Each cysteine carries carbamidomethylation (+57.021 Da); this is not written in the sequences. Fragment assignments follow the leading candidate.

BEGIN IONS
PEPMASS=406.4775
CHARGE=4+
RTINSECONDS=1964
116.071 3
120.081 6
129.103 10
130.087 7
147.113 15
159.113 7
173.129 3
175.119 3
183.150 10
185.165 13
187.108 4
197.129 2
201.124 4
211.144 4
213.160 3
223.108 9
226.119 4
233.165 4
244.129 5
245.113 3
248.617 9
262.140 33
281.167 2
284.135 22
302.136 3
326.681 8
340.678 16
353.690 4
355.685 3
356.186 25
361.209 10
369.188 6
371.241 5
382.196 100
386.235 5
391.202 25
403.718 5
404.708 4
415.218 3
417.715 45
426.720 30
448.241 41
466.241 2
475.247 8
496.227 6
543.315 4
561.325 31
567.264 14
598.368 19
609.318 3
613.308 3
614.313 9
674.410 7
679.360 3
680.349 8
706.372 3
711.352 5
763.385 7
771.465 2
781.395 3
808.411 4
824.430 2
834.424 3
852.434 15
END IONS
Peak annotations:
147.113,y1
262.140,y2
361.209,y3
448.241,y4
561.325,y5
281.167,y5(2+)
674.410,y6
771.465,y7
386.235,y7(2+)
496.227,b4
248.617,b4(2+)
567.264,b5
284.135,b5(2+)
680.349,b6
340.678,b6(2+)
781.395,b7
391.202,b7(2+)
852.434,b8
426.720,b8(2+)
475.247,b9(2+)
129.103,y1-H2O
130.087,y1-NH3
244.129,y2-H2O
245.113,y2-NH3
543.315,y5-H2O
763.385,b7-H2O
382.196,b7-H2O(2+)
834.424,b8-H2O
417.715,b8-H2O(2+)
466.241,b9-H2O(2+)
824.430,a8
159.113,internal SV-CO
173.129,internal LS-CO
183.150,internal PL-CO
187.108,internal SV
201.124,internal LS
211.144,internal PL
302.136,internal SVD
415.218,internal LSVD
Peptide call: RSHDALTAPLLSVDK, 99%
Modified residues: none
Molecular formula: C70H119N21O23
Explained intensity: 77%
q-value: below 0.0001
Protein: Large ribosomal subunit protein bL32 (rpmF, Q7N382)
Protein positions: 17-31
Organism: Photorhabdus laumondii
Measured neutral mass: 1621.881 Da
Order not fixed by the main ion series: R1-D4

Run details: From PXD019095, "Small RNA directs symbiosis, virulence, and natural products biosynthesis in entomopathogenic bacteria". The specimen is from Photorhabdus laumondii. The peptides come from proteins digested with trypsin. Which instrument? Q Exactive.